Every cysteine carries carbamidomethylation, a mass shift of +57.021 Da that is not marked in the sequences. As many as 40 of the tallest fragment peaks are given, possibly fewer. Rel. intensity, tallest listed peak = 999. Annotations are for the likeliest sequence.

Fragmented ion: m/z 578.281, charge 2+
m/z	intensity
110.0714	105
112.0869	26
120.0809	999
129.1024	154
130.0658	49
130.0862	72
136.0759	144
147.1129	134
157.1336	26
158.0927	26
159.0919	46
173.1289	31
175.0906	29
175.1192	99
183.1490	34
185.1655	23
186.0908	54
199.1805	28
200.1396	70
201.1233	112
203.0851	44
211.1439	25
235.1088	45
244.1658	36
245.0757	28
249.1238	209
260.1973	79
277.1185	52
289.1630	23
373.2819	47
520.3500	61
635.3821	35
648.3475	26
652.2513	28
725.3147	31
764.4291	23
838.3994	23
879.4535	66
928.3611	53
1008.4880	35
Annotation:
| m/z | ion |
|---|---|
| 120.08 | immonium F |
| 129.10 | y(1)-18 |
| 130.09 | y(1)-17 |
| 147.11 | y(1) |
| 245.08 | internal ED |
| 249.12 | a(2) |
| 260.20 | y(2) |
| 277.12 | b(2) |
| 373.28 | y(3) |
| 520.35 | y(4) |
| 635.38 | y(5) |
| 879.45 | y(7) |
| 1008.49 | y(8) |
Candidate peptides: {"FEDEN(+0.98)FLLK": "99%"}
Chemical formula: C54H78N10O18
Calculated monoisotopic mass: 1154.5496 Da
Bonds covered: 7 of 8
Measured neutral mass: 1154.547 Da
Residues whose order the peaks leave open: D3-E4

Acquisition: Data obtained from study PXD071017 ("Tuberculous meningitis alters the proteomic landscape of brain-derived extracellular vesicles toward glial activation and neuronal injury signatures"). Sample source (organism): Oryctolagus cuniculus. Sample details: material: brain-derived extracellular vesicles. Digestion protease: trypsin. Measurements were performed with Orbitrap Exploris 240 as the instrument.